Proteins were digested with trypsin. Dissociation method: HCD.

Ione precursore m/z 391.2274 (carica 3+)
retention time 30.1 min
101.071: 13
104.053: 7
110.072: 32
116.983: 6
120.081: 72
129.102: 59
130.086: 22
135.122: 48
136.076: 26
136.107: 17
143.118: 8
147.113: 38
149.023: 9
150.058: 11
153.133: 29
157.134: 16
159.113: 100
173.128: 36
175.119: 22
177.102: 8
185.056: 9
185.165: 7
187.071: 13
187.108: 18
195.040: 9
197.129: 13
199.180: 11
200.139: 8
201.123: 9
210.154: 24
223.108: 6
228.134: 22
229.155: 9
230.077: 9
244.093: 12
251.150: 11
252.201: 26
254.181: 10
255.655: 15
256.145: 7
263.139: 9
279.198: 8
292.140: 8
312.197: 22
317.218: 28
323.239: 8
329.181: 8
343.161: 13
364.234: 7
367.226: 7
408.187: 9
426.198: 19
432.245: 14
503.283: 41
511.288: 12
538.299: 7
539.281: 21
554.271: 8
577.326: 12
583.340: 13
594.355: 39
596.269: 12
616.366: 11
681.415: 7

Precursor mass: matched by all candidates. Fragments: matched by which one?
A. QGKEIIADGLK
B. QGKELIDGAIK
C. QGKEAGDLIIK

A - QGKEIIADGLK.

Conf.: 0.99
Labelled peaks:
- 147.113: y1
- 317.218: y3
- 159.113: y3^2
- 432.245: y4
- 503.283: y5
- 616.366: y6
- 129.102: y1-H2O
- 130.086: y1-NH3
- 426.198: b4-NH3
- 538.299: b5-H2O
- 539.281: b5-NH3
- 101.071: a1
- 244.093: internal ADG